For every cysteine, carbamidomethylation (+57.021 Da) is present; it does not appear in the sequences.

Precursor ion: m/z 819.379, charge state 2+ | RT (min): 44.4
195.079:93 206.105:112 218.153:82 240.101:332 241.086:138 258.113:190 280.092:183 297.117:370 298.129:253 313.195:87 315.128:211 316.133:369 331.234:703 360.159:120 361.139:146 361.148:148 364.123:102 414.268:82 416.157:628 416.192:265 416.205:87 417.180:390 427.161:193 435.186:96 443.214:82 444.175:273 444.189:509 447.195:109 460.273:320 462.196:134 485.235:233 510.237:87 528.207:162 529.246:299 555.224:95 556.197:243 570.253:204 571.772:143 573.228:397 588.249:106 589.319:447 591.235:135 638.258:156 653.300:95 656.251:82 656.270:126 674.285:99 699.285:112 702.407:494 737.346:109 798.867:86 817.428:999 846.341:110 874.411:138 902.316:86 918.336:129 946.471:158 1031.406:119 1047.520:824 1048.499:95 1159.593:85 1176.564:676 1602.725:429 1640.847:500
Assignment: EQGFETEDIEEIAK
Probability: 99%
Other possibilities: none found
Chemical formula: C70H108N16O29
Theoretical neutral mass: 1636.7468 Da
Cleavages seen: 11 of 13
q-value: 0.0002
Order not shown by the fragments: E1-Q2, A13-K14
Peak labels:
218.15: y2
240.10: b2-H2O
241.09: b2-NH3
258.11: b2
297.12: b3-H2O
315.13: b3
331.23: y3
435.19: internal-GFET
443.21: internal-EEIA
444.19: b4-H2O
460.27: y4
462.20: b4
573.23: b5-H2O
589.32: y5
591.24: b5
674.29: b6-H2O
702.41: y6
817.43: y7
918.34: b8-H2O
946.47: y8
1047.52: y9
1176.56: y10

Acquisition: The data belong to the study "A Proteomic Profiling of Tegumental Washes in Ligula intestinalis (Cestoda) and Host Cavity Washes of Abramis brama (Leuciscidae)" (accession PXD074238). Recorded for this sample: extract: PBS wash with protease inhibitors. The proteins had been digested by trypsin. Which instrument? timsTOF Pro.